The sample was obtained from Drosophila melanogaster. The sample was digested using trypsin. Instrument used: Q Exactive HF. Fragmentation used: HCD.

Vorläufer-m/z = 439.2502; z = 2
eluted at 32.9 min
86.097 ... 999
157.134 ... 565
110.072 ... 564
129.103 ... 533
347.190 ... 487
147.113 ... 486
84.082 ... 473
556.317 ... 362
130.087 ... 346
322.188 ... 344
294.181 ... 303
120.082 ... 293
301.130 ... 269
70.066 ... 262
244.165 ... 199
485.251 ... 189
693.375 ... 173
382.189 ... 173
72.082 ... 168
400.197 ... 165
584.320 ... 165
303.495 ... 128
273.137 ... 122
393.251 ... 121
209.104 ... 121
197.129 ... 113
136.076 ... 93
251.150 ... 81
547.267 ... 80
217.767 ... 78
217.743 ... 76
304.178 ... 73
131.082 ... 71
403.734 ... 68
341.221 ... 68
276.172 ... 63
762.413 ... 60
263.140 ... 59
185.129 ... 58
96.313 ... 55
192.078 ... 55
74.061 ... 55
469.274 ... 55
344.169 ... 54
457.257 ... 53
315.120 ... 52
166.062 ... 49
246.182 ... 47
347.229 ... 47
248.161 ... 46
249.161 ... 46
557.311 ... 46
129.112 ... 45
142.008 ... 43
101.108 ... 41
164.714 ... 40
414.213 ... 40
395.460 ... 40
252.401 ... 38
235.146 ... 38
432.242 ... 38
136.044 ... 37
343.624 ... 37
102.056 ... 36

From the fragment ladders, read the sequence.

The precursor is at m/z 439.2502, its charge is 2+, and its neutral mass is 876.486 Da.

Start at 19.018 (water plus a proton) and follow the y series from the C-terminus:
y1 147.113: +128.095 = K
y2 294.181: +147.068 = F
y3 393.251: +99.070 = V
y4 556.317: +163.066 = Y
y5 693.375: +137.058 = H
Gap between the last y ion and the whole peptide (MH+): 184.12 = possibly A + L/I

b ladder, starting at 1.007 for a proton, read from the N-terminus:
b2 185.129: +184.122 = possibly A + L/I
b3 322.188: +137.059 = H
b4 485.251: +163.063 = Y
b5 584.320: +99.069 = V
From the final b ion to the full peptide (MH+, water subtracted): 275.16 = possibly F + K

These steps get as far as [184.122 Da]HYVFK, leaving the gaps open.

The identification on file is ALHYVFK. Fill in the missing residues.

The gap of 184.122 is AL, calculated 184.121.
Calculated mass 876.486 Da; observed 876.486 Da.

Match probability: 99%
Ion assignments: y1 147.113, y2 294.181, y3 393.251, y4 556.317, y5 693.375, y5²⁺ 347.190, y6²⁺ 403.734, b2 185.129, b3 322.188, b4 485.251, b5 584.320, y1-H2O 129.103, y1-NH3 130.087, y2-H2O 276.172, b3-H2O 304.178, a2 157.134, a4 457.257, internal-YV-CO 235.146, internal-LH 251.150, internal-YV 263.140, internal-HY-CO 273.137, internal-HY 301.130, internal-HYV 400.197, internal-LHY 414.213, internal-HYVF 547.267, imm V 72.082, imm K-NH3 84.082, imm L/I 86.097, imm K 101.108, imm H 110.072, imm F 120.082, imm Y 136.076